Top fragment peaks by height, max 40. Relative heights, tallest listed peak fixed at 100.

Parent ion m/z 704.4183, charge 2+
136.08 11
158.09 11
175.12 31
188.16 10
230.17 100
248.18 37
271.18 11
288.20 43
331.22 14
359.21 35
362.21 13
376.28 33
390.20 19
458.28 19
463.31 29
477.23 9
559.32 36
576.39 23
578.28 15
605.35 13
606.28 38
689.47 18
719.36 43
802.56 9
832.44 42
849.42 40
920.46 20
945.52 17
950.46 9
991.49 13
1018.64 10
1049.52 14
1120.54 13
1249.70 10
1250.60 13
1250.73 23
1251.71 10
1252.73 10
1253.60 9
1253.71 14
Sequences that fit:
* [+229.1629]-C[+57.0215]SELLLSK[+229.1629] [99%]
Calculated mass: 1406.8209 Da
Precursor mass error: +0.8 ppm
Intensity explained: 47%
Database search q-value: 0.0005
Protein's organism: Homo sapiens
Precursor neutral mass: 1406.822 Da
Identified fragments:
| m/z | ion |
|---|---|
| 230.17 | intact tag |
| 362.21 | a1 |
| 376.28 | y1 |
| 390.20 | b1 |
| 463.31 | y2 |
| 477.23 | b2 |
| 576.39 | y3 |
| 578.28 | a3 |
| 606.28 | b3 |
| 689.47 | y4 |
| 719.36 | b4 |
| 802.56 | y5 |
| 832.44 | b5 |
| 945.52 | b6 |
| 1018.64 | y7 |

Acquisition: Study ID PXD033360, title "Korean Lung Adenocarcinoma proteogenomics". Sample organism: Homo sapiens. Recorded for this sample: material: lung tissue; clinical group: never-smoker lung adenocarcinoma without EGFR or ALK alteration; extract: tryptic peptides, high-pH reversed-phase fraction, global proteome; fraction: 7. For digestion, trypsin was used. Mass spectrometer: Q Exactive. Fragmentation method: HCD.